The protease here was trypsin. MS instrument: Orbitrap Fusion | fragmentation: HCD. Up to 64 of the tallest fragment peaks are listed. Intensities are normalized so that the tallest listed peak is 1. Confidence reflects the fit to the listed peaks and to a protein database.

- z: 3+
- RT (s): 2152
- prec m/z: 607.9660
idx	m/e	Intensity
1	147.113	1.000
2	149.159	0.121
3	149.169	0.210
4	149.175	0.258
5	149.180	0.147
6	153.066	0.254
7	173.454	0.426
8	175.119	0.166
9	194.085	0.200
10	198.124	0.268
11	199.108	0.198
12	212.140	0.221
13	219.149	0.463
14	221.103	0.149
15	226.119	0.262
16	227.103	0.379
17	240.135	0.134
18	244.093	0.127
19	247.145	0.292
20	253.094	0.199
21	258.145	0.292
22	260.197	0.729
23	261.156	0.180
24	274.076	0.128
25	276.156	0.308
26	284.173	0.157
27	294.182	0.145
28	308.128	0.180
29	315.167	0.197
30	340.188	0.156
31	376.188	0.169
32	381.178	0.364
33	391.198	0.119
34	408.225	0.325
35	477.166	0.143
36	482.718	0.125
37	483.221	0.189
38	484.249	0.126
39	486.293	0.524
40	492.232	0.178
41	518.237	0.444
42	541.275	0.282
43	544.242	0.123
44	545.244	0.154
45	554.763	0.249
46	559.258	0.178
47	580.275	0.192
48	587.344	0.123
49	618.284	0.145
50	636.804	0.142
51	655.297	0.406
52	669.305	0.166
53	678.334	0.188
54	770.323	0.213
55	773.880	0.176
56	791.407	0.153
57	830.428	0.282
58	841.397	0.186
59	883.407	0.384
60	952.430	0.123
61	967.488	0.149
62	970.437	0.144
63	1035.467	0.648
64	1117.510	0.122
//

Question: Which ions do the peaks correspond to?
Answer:
y1 147.113
b2-CH4SO 212.140
y2 260.197
internal-PEL 340.188
y8^2 484.249
y4 486.293
b9-NH3^2 545.244
y5 587.344
b10^2 618.284
y13^2 773.880
b7-CH4SO 791.407
y7 830.428
y8 967.488

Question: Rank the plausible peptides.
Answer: KM(ox)HDVVEHNETPELK (prob. 0.99)
Another precursor seems to contribute: VFEYHGAEHK (2+), giving b2 247.145, y2 284.173, b3 376.188, y5 541.275, y6 678.334, y7 841.397, y8 970.437, y9 1117.510